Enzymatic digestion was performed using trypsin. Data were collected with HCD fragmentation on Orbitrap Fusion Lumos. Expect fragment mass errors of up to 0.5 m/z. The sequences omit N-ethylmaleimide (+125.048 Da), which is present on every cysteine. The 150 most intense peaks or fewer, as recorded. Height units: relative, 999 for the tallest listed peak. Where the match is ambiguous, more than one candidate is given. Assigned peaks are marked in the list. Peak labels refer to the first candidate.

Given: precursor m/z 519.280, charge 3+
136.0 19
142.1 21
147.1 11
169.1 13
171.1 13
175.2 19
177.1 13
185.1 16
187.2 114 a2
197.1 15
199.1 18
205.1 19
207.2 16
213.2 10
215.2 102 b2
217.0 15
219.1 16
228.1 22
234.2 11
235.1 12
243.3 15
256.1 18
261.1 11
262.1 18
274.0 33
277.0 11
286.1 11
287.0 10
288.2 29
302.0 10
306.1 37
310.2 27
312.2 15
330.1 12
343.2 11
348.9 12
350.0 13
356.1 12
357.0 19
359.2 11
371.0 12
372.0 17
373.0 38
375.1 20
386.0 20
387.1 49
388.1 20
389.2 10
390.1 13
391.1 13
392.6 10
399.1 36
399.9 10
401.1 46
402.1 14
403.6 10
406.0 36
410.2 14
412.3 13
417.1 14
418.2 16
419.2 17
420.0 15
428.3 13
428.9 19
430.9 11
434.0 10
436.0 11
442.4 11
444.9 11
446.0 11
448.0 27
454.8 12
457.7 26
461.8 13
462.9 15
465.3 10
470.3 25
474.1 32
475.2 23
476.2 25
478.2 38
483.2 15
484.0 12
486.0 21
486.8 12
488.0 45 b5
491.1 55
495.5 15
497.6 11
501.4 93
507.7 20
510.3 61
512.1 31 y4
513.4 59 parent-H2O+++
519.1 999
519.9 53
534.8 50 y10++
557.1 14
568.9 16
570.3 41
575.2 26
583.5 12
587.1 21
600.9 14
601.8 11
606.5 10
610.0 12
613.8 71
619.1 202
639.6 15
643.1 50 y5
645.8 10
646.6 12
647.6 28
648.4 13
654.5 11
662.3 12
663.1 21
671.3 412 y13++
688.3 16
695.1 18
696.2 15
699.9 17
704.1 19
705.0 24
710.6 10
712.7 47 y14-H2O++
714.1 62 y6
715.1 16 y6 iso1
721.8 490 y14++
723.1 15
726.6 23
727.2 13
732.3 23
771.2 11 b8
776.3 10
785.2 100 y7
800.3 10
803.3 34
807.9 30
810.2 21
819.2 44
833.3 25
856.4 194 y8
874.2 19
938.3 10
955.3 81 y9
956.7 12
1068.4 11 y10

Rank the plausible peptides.
ITDSALVAAAMLSHR, 99%

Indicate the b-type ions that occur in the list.
b2, b5 and b8.

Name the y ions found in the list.
y4, y5, y6, y7, y8, y9, y10, y13 and y14.

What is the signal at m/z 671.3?
It is y13++ at m/z 671.3: the last 13 residues (DSALVAAAMLSHR), charge 2+.